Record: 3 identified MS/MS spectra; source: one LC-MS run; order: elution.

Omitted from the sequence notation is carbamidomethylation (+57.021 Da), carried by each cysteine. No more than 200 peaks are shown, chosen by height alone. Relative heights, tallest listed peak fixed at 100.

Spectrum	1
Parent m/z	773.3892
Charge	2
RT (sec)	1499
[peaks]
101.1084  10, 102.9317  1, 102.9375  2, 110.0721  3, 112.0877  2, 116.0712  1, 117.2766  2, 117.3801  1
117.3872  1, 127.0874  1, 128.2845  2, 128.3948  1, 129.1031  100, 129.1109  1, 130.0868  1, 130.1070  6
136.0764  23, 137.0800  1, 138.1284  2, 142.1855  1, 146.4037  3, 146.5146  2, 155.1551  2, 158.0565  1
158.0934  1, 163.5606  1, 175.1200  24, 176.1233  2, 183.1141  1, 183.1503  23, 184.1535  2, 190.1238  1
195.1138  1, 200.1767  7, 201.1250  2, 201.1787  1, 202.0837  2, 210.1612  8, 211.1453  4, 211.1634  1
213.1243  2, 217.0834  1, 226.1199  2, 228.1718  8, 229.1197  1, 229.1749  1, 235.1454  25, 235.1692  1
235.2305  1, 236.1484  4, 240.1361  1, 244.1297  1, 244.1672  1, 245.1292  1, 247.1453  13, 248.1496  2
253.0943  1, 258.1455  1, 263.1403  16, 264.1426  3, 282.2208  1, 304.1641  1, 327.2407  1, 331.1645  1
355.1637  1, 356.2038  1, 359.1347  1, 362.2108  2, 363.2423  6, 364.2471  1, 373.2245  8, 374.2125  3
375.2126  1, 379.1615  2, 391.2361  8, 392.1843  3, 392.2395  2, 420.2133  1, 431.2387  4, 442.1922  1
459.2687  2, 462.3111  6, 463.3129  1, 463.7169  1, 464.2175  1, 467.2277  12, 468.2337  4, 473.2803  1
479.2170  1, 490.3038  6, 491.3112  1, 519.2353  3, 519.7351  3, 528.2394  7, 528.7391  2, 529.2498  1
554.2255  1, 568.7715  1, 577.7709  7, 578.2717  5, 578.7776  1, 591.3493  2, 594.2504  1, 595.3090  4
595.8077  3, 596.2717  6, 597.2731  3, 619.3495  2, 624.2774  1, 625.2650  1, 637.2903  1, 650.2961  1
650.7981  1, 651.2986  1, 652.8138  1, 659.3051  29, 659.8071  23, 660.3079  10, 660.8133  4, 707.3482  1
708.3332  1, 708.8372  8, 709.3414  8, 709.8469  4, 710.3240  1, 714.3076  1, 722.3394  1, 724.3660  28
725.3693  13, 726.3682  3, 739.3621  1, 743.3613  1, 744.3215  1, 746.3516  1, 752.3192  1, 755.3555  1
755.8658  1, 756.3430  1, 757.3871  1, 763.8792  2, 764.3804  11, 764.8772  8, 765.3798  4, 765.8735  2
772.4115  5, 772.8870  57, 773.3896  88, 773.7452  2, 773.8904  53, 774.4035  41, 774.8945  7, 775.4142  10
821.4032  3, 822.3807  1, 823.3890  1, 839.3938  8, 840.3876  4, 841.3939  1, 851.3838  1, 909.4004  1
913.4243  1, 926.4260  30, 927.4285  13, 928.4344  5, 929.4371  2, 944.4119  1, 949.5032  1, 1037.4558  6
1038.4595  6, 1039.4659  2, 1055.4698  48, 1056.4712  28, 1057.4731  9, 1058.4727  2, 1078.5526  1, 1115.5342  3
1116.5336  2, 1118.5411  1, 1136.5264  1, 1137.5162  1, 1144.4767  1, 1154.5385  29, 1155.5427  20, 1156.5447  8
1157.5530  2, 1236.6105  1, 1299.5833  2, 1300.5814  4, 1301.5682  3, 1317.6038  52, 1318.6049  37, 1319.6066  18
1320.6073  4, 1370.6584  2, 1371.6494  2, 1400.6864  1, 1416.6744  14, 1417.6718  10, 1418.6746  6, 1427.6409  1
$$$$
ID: KVYVESDKEYER picked at isotope +1
Probability correct: 99%
Explained intensity: 75% | Neutral mass: 1544.764 Da (M+1 peak)
Marked peaks: 101.1084 = a1, 112.0877 = immonium R-NH3, 136.0764 = immonium Y, 137.0800 = immonium Y isotope, 158.0934 = y1-NH3, 175.1200 = y1, 176.1233 = y1 isotope, 200.1767 = a2, 201.1250 = internal VE-CO, 201.1787 = a2 isotope, 210.1612 = b2-H2O, 211.1453 = b2-NH3, 211.1634 = b2-H2O isotope, 217.0834 = internal ES, 228.1718 = b2, 229.1197 = internal VE, 229.1749 = b2 isotope, 235.1454 = internal VY-CO, 236.1484 = internal VY-CO isotope, 240.1361 = internal KE-H2O, 244.1297 = internal DK, 258.1455 = internal KE, 263.1403 = internal VY, 264.1426 = internal VY isotope, 304.1641 = y2, 331.1645 = internal SDK, 362.2108 = internal VYV, 363.2423 = a3, 364.2471 = a3 isotope, 373.2245 = b3-H2O, 374.2125 = b3-NH3, 375.2126 = b3-NH3 isotope, 391.2361 = b3, 392.1843 = internal YVE, 392.2395 = b3 isotope, 462.3111 = a4, 463.3129 = a4 isotope, 463.7169 = y7++, 464.2175 = y7++ isotope, 467.2277 = y3, 468.2337 = y3 isotope, 473.2803 = b4-NH3, 479.2170 = internal YVES, 490.3038 = b4, 491.3112 = b4 isotope, 519.2353 = y8-H2O++, 519.7351 = y8-H2O++ isotope, 528.2394 = y8++, 528.7391 = y8++ isotope, 568.7715 = y9-H2O++, 577.7709 = y9++, 578.2717 = y9++ isotope, 578.7776 = y9++ 2nd isotope, 591.3493 = a5, 596.2717 = y4, 597.2731 = y4 isotope, 619.3495 = b5, 650.2961 = y10-H2O++, 650.7981 = y10-NH3++, 651.2986 = y10-NH3++ isotope, 659.3051 = y10++, 659.8071 = y10++ isotope, 660.3079 = y10++ 2nd isotope, 660.8133 = y10++ 3rd isotope, 708.8372 = y11++, 709.3414 = y11++ isotope, 709.8469 = y11++ 2nd isotope, 724.3660 = y5, 725.3693 = y5 isotope, 726.3682 = y5 2nd isotope, 763.8792 = prec-H2O++, 764.3804 = prec-NH3++, 764.8772 = prec-NH3++ isotope, 765.3798 = prec-NH3++ 2nd isotope, 772.8870 = prec++, 773.3896 = prec++ isotope, 773.8904 = prec++ 2nd isotope, 821.4032 = b7, 839.3938 = y6, 909.4004 = y7-NH3, 926.4260 = y7, 927.4285 = y7 isotope, 928.4344 = y7 2nd isotope, 929.4371 = y7 3rd isotope, 949.5032 = b8, 1037.4558 = y8-H2O, 1038.4595 = y8-H2O isotope, 1039.4659 = y8-H2O 2nd isotope, 1055.4698 = y8, 1056.4712 = y8 isotope, 1057.4731 = y8 2nd isotope, 1058.4727 = y8 3rd isotope, 1078.5526 = b9, 1136.5264 = y9-H2O, 1137.5162 = y9-NH3, 1154.5385 = y9, 1155.5427 = y9 isotope, 1156.5447 = y9 2nd isotope, 1157.5530 = y9 3rd isotope, 1299.5833 = y10-H2O, 1300.5814 = y10-NH3, 1317.6038 = y10, 1318.6049 = y10 isotope, 1319.6066 = y10 2nd isotope, 1320.6073 = y10 3rd isotope, 1370.6584 = b11, 1416.6744 = y11, 1417.6718 = y11 isotope, 1418.6746 = y11 2nd isotope

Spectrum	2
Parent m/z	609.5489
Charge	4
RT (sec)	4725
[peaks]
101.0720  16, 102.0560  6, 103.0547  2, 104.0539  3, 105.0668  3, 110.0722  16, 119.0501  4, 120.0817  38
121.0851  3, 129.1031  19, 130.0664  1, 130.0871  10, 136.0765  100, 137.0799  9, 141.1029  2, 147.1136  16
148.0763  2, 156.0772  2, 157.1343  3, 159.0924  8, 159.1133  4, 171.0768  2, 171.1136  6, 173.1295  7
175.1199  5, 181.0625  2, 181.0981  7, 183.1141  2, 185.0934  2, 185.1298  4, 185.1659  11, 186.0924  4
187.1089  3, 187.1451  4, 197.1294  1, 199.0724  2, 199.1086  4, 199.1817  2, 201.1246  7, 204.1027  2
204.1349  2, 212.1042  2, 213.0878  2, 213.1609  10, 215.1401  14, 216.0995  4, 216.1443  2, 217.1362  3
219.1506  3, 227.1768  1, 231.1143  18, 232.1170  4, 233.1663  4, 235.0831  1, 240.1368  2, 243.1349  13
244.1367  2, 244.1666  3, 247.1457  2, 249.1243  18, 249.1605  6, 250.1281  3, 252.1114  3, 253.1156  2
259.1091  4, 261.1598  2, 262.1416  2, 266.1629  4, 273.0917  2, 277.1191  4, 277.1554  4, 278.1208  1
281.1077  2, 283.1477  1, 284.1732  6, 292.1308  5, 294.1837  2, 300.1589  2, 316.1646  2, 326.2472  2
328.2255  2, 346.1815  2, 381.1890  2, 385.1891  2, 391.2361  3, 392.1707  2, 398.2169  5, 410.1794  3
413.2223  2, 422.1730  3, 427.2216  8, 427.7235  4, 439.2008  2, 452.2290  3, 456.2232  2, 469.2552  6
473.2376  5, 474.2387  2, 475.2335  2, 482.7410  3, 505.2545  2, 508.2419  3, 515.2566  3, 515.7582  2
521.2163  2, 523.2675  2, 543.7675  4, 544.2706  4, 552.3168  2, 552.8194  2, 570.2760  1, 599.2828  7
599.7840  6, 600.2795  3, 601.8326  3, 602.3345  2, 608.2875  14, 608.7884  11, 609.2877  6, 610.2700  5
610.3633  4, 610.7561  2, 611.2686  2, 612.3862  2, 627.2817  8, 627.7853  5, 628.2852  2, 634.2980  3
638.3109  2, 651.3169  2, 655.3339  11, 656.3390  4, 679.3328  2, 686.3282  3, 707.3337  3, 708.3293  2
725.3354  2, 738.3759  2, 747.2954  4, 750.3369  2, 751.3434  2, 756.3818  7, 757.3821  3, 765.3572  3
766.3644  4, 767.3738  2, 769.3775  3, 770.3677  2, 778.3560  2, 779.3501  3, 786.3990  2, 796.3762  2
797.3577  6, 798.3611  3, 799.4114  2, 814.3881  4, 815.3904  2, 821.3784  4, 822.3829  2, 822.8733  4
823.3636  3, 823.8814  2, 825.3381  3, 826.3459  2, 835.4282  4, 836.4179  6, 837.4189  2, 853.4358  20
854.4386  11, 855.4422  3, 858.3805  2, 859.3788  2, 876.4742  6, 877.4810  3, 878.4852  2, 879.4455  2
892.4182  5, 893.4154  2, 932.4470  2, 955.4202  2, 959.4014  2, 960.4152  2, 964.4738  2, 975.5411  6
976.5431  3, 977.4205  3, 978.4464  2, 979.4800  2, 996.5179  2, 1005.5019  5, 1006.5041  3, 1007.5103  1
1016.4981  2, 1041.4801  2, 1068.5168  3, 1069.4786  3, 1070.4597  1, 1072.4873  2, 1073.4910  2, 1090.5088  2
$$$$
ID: EFYQGNHTIYLSQPTWANHK picked at isotope +1
Probability correct: 99%
Explained intensity: 55% | Neutral mass: 2434.166 Da (M+1 peak)
Marked peaks: 101.0720 = immonium Q, 102.0560 = a1, 110.0722 = immonium H, 120.0817 = immonium F, 121.0851 = immonium F isotope, 129.1031 = y1-H2O, 130.0871 = y1-NH3, 136.0765 = immonium Y, 137.0799 = immonium Y isotope, 147.1136 = y1, 159.0924 = immonium W, 171.1136 = internal PT-CO, 173.1295 = internal LS-CO, 181.0981 = internal PT-H2O, 183.1141 = internal LS-H2O, 187.1451 = internal TI-CO, 197.1294 = internal TI-H2O, 199.1086 = internal PT, 201.1246 = internal LS, 215.1401 = internal TI, 216.0995 = internal SQ, 216.1443 = internal TI isotope, 249.1243 = a2, 249.1605 = internal IY-CO, 250.1281 = a2 isotope, 252.1114 = internal NH, 259.1091 = b2-H2O, 266.1629 = y2-H2O, 277.1191 = b2, 277.1554 = internal IY, 278.1208 = b2 isotope, 284.1732 = y2, 292.1308 = internal YQ, 381.1890 = y3-NH3, 385.1891 = internal PTW, 398.2169 = y3, 410.1794 = internal GNHT, 422.1730 = b3-H2O, 427.2216 = y7++, 427.7235 = y7++ isotope, 439.2008 = internal FYQ, 452.2290 = y4-NH3, 456.2232 = internal PTWA, 469.2552 = y4, 482.7410 = y8-NH3++, 627.2817 = b10++, 627.7853 = b10++ isotope, 628.2852 = b10++ 2nd isotope, 638.3109 = y5-NH3, 655.3339 = y5, 656.3390 = y5 isotope, 707.3337 = internal PTWANH, 738.3759 = y6-H2O, 756.3818 = y6, 757.3821 = y6 isotope, 835.4282 = y7-H2O, 853.4358 = y7, 854.4386 = y7 isotope, 855.4422 = y7 2nd isotope, 959.4014 = b8-H2O, 964.4738 = y8-NH3, 977.4205 = b8, 1072.4873 = b9-H2O, 1073.4910 = b9-H2O isotope, 1090.5088 = b9

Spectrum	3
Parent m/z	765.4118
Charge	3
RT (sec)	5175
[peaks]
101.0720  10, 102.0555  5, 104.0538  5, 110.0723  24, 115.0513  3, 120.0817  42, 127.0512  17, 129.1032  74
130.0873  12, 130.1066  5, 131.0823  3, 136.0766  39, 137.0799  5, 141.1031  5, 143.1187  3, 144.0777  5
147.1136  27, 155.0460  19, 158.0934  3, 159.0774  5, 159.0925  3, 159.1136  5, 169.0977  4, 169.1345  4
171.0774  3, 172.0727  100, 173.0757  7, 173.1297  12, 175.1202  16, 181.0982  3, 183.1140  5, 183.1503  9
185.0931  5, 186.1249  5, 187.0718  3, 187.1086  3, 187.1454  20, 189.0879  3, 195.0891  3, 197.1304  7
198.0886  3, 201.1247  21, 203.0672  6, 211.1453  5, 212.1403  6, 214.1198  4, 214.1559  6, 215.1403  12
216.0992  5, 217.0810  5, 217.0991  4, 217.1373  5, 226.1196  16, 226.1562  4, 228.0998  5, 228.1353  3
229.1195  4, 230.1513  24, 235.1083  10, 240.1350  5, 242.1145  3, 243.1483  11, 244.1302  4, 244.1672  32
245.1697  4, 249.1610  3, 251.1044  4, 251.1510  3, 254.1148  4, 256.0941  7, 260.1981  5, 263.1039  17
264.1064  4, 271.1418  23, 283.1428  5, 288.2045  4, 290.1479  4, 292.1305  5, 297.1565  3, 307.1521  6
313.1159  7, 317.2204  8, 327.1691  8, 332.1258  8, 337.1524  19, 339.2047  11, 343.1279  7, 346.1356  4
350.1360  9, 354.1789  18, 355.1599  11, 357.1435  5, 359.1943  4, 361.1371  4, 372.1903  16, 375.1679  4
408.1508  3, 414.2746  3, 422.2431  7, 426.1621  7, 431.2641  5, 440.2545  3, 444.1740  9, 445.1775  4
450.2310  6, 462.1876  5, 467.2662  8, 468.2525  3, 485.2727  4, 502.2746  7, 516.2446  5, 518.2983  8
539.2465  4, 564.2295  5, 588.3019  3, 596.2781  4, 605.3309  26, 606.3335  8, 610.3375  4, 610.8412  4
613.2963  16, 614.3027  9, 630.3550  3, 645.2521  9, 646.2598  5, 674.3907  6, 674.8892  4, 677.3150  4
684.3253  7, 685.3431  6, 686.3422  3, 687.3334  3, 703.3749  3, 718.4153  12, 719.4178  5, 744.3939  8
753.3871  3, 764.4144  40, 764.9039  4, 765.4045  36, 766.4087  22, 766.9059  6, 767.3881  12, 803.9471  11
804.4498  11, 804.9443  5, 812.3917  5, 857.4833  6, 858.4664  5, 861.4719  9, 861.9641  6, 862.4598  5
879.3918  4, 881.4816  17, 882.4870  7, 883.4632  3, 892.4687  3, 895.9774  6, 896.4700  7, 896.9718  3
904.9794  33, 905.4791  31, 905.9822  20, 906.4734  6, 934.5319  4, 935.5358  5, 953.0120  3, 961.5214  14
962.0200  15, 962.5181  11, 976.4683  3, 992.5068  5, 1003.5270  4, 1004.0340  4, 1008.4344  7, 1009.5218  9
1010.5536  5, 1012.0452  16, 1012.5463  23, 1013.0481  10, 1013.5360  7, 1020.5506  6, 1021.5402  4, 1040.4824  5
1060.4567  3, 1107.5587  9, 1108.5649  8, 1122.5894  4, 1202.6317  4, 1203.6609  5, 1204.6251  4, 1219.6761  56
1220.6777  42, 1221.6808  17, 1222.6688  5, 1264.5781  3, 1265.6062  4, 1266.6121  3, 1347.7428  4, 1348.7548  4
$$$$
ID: GNVTLSDGTTKPIQYISSNGLK picked at isotope +1
Probability correct: 99%
Explained intensity: 55% | Neutral mass: 2293.214 Da (M+1 peak)
Marked peaks: 101.0720 = immonium Q, 129.1032 = y1-H2O, 130.0873 = y1-NH3, 130.1066 = y1-H2O isotope, 131.0823 = internal GT-CO, 136.0766 = immonium Y, 137.0799 = immonium Y isotope, 144.0777 = a2, 147.1136 = y1, 155.0460 = b2-NH3, 159.0774 = internal GT, 159.1136 = y3++, 172.0727 = b2, 173.0757 = b2 isotope, 173.1297 = internal VT-CO, 183.1140 = internal VT-H2O, 183.1503 = internal PI-CO, 186.1249 = internal NV-CO, 187.1454 = internal TL-CO, 197.1304 = internal TL-H2O, 201.1247 = internal VT, 203.0672 = internal SD, 211.1453 = internal PI, 212.1403 = internal TK-H2O, 214.1198 = internal NV, 215.1403 = internal TL, 226.1562 = internal KP, 230.1513 = internal TK, 243.1483 = a3, 254.1148 = b3-NH3, 260.1981 = y2, 271.1418 = b3, 292.1305 = internal QY, 317.2204 = y3, 339.2047 = internal PIQ, 346.1356 = internal SSNG, 354.1789 = b4-H2O, 355.1599 = b4-NH3, 361.1371 = internal SDGT, 372.1903 = b4, 431.2641 = y4, 467.2662 = b5-H2O, 468.2525 = b5-NH3, 485.2727 = b5, 518.2983 = y5, 588.3019 = y6-NH3, 605.3309 = y6, 606.3335 = y6 isotope, 610.3375 = y11++, 610.8412 = y11++ isotope, 674.3907 = y12++, 674.8892 = y12++ isotope, 687.3334 = b7, 718.4153 = y7, 719.4178 = y7 isotope, 803.9471 = y15++, 804.4498 = y15++ isotope, 804.9443 = y15++ 2nd isotope, 881.4816 = y8, 882.4870 = y8 isotope, 895.9774 = y17-H2O++, 904.9794 = y17++, 905.4791 = y17++ isotope, 905.9822 = y17++ 2nd isotope, 953.0120 = y18-NH3++, 961.5214 = y18++, 962.0200 = y18++ isotope, 962.5181 = y18++ 2nd isotope, 992.5068 = y9-NH3, 1003.5270 = y19-NH3++, 1004.0340 = y19-NH3++ isotope, 1012.0452 = y19++, 1012.5463 = y19++ isotope, 1013.0481 = y19++ 2nd isotope, 1219.6761 = y11, 1220.6777 = y11 isotope, 1221.6808 = y11 2nd isotope

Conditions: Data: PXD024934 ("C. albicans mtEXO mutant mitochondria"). Species: Candida albicans. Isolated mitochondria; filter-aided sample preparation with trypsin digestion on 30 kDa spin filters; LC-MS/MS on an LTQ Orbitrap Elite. Experimental condition: material: isolated mitochondria; extract: FASP trypsin digest. Proteolysis was carried out with trypsin. Spectra were recorded on LTQ Orbitrap Elite using HCD fragmentation.